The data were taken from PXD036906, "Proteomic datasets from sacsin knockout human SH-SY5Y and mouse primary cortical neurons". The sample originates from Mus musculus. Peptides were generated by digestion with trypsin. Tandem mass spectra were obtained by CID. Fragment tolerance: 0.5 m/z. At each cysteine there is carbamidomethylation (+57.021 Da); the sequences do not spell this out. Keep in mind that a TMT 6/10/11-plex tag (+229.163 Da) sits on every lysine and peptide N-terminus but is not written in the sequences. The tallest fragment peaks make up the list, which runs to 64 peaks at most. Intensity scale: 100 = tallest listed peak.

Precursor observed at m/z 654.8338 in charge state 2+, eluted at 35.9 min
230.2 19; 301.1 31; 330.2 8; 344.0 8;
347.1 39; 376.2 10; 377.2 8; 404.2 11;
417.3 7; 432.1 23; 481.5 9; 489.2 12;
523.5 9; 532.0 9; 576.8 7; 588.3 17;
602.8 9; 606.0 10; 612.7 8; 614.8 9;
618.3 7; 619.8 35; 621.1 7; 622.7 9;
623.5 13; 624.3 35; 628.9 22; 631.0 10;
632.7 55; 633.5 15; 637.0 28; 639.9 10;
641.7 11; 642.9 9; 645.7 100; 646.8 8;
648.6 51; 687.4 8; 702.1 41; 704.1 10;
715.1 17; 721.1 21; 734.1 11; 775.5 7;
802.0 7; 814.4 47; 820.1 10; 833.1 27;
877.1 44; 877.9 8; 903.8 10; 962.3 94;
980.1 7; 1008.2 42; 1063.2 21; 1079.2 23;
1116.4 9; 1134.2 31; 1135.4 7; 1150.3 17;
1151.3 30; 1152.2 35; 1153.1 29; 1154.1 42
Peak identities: 301.1 [b1] | 347.1 [y3] | 404.2 [a2] | 432.1 [b2] | 489.2 [b3] | 588.3 [b4] | 645.7 [precursor-H2O++] | 702.1 [b5] | 704.1 [y6-NH3] | 721.1 [y6] | 802.0 [y7-H2O] | 820.1 [y7] | 833.1 [b6] | 877.1 [y8] | 877.9 [y8 13C] | 962.3 [b7] | 1008.2 [y9] | 1063.2 [b8] | 1116.4 [b9-H2O] | 1134.2 [b9] | 1135.4 [b9 13C]
Peptide call: AMGVNMETAR (0.99)
Formula: C50[13C]4H94N15[15N]O17S2
Mass error: +0.1 ppm
Measured neutral mass: 1307.653 Da
Specificity: one end was not made by the enzyme